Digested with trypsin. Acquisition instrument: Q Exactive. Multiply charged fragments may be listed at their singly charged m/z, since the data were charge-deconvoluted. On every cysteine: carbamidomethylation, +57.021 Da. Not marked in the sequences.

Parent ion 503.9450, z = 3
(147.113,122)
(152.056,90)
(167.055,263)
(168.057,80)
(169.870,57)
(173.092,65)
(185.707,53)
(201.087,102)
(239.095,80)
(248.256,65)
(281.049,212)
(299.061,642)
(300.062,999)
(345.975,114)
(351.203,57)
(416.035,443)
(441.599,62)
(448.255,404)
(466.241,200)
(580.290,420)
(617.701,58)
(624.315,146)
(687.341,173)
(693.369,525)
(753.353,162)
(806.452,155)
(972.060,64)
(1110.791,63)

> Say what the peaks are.
y1 147.113, y3 351.203, y4 448.255, b4 580.290, y6-NH3 687.341, b5 693.369, b6 806.452

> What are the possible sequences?
FRFELLQQPGFK - 99%

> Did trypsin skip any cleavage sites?
1 found, after R2.

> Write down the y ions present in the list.
y1, y3 and y4.

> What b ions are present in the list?
b4, b5 and b6.